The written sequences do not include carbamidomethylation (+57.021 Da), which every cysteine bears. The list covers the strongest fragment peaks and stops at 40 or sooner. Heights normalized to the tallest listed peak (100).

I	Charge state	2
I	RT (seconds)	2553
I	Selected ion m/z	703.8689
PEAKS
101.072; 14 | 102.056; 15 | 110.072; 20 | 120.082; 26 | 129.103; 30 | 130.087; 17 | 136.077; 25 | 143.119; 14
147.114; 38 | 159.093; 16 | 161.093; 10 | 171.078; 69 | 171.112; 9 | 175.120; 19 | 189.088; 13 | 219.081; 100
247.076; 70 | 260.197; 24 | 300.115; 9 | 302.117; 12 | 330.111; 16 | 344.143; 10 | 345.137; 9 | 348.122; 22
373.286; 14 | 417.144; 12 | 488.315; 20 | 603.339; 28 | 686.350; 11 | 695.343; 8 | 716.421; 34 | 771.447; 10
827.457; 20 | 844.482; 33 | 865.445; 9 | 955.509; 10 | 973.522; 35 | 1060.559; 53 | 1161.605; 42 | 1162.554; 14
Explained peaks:
101.072: Q immonium
102.056: E immonium
129.103: y1-H2O
130.087: y1-NH3
147.114: y1
219.081: b2
260.197: y2
373.286: y3
488.315: y4
603.339: y5
695.343: p-NH3++
716.421: y6
827.457: y7-H2O
955.509: y8-H2O
973.522: y8
Match: SMSKQELDDILK
Confidence: 95%
Modified residues: none
Formula: C59H103N15O22S
Precursor error: +7.8 ppm
Matched intensity: 42%
Cleavages seen: 8 of 11
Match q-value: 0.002
Precursor neutral mass: 1405.723 Da
Stretches of unproven order: S1-M2, S3-K4, Q5-E6

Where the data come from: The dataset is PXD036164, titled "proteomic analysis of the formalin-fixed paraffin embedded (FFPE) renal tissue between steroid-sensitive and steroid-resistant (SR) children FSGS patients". Organism of origin: Homo sapiens. The sample: material: kidney biopsy, formalin-fixed paraffin-embedded; clinical group: focal segmental glomerulosclerosis (children). The proteins had been digested by trypsin. These are HCD spectra acquired on Q Exactive HF.